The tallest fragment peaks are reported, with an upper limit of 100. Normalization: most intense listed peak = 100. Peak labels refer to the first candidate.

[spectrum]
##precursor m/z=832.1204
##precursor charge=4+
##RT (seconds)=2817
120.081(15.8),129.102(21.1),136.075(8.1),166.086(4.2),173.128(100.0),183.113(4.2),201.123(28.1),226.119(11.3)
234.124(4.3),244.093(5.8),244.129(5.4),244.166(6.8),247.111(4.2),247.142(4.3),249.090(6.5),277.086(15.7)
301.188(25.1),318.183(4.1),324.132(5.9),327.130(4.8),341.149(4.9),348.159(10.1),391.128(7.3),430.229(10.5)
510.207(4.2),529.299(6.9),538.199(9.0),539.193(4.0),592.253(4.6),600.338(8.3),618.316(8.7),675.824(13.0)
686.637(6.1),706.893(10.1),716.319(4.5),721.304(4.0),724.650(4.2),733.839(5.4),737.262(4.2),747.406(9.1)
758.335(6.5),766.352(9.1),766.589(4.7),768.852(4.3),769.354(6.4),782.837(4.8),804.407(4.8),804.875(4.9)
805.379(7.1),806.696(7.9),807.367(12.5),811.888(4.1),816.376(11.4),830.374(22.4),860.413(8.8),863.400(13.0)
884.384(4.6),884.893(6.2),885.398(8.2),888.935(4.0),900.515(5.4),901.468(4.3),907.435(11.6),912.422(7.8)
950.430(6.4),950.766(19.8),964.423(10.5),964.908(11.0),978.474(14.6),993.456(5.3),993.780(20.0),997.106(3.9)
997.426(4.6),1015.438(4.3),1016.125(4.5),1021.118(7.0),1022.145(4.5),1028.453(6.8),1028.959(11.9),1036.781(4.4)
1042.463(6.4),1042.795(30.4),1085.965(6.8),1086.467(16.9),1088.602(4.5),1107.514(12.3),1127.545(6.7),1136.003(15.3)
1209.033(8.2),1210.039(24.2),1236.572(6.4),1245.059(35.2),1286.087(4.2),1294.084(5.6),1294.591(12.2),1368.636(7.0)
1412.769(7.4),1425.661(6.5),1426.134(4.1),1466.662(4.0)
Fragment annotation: 120.081 [imm. F] | 129.102 [y1-H2O] | 173.128 [a2] | 183.113 [b2-H2O] | 201.123 [b2] | 244.166 [y2] | 301.188 [y3] | 318.183 [internal FVA] | 348.159 [b3] | 430.229 [y4] | 529.299 [y5] | 600.338 [y6] | 618.316 [y11^2] | 675.824 [y12^2] | 747.406 [y7] | 768.852 [y14^2] | 769.354 [y14^2 M+1] | 884.384 [y16^2] | 884.893 [y16^2 M+1] | 885.398 [y16^2 M+2] | 907.435 [y8] | 950.430 [y25^3] | 950.766 [y25^3 M+1] | 978.474 [y9] | 1028.453 [y18^2] | 1028.959 [y18^2 M+1] | 1042.463 [y27^3] | 1085.965 [y19^2] | 1086.467 [y19^2 M+1] | 1107.514 [y10] | 1209.033 [y21^2] | 1294.084 [y23^2] | 1294.591 [y23^2 M+1]
Likeliest peptide: TVM[+15.9949]EN[+0.9840]FVAFVDKC[+57.0215]C[+57.0215]AADDKEAC[+57.0215]FAVEGPK
Estimated confidence: 0.55
Close rivals: TVM[+15.9949]ENFVAFVDKC[+57.0215]C[+57.0215]AADDKEAC[+57.0215]FAVEGPK picked at isotope +1, probability 0.25
Either deamidation, or the instrument picked a heavier isotope.
Precursor neutral mass: 3324.452 Da

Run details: The sample comes from Mus musculus. Conditions of this sample: material: keratinocytes; genotype: Cre-inducible TurboID-MAP3K1 transgenic. The protease used was trypsin. Acquisition details: instrument Orbitrap Eclipse, fragmentation HCD.